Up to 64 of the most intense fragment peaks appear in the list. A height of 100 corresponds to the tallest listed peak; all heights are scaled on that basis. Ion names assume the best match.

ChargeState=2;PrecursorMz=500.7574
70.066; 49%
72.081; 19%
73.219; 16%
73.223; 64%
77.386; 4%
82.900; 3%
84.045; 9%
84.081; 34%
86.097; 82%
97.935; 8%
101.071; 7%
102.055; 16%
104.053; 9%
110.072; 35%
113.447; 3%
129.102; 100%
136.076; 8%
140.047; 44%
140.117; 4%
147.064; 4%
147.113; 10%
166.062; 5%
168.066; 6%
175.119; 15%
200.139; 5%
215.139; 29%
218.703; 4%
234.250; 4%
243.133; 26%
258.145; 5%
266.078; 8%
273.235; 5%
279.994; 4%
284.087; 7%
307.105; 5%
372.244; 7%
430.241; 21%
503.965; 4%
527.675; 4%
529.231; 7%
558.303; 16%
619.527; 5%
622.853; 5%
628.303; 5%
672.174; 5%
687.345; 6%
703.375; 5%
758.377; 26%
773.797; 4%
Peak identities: 175.12 (y1), 430.24 (y4), 558.30 (y5), 687.35 (y6), 758.38 (y7), 243.13 (b2), 215.14 (a2), 70.07 (imm P), 84.05 (imm E-H2O), 86.10 (imm L/I), 101.07 (imm Q), 102.06 (imm E)
Sequence: IEAEQPASR (confident, 99%)
Formula: C41H69N13O16
Theoretical neutral mass: 999.4985 Da
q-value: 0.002
Organism: Nematostella vectensis
Order not shown by the fragments: I1-E2, P6-S8

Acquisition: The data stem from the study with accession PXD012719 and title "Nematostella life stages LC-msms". The biological source of the sample is Nematostella vectensis. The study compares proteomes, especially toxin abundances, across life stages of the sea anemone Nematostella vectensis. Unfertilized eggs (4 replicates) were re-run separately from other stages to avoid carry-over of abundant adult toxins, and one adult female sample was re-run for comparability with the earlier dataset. Digestion enzyme: trypsin. Instrument = Q Exactive; fragmentation = HCD.